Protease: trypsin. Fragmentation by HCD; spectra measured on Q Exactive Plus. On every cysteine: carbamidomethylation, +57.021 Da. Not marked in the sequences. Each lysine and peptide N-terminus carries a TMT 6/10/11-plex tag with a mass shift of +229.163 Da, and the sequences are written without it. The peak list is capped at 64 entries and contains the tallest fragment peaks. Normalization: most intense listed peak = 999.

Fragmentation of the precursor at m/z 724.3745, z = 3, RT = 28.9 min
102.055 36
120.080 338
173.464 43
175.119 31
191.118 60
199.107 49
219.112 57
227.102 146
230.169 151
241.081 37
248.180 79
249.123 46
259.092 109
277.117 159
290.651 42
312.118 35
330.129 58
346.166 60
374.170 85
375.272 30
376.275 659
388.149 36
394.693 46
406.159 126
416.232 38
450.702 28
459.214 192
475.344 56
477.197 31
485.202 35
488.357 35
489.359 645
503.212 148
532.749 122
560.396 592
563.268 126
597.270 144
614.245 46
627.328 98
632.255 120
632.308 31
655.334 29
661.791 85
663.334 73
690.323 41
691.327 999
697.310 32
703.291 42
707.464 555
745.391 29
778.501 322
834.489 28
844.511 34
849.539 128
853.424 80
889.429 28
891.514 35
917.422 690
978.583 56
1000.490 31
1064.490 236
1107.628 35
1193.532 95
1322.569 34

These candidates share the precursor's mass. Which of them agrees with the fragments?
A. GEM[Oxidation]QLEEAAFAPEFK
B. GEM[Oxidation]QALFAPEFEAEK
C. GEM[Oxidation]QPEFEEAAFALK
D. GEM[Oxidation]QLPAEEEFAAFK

(C)

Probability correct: 99%
Interpreted peaks:
102.055 immonium E
120.080 immonium F
191.118 AF-CO internal
199.107 PE-CO internal
219.112 AF internal
227.102 PE internal
230.169 tag ion
241.081 EE-H2O internal
249.123 EF-CO internal
259.092 EE internal
277.117 EF internal
312.118 EEA-H2O internal
330.129 EEA internal
374.170 PEF internal
376.275 y1+
388.149 EFE-H2O internal
406.159 EFE internal
416.232 b2+
477.197 FEEA internal
489.359 y2+
503.212 PEFE internal
560.396 y3+
563.268 b3+
627.328 b4-CH4SO+
632.255 PEFEE internal
663.334 a4+
691.327 b4+
703.291 PEFEEA internal
707.464 y4+
778.501 y5+
849.539 y6+
853.424 b6-CH4SO+
889.429 a6+
917.422 b6+
978.583 y7+
1000.490 b7-CH4SO+
1064.490 b7+
1107.628 y8+
1193.532 b8+
1322.569 b9+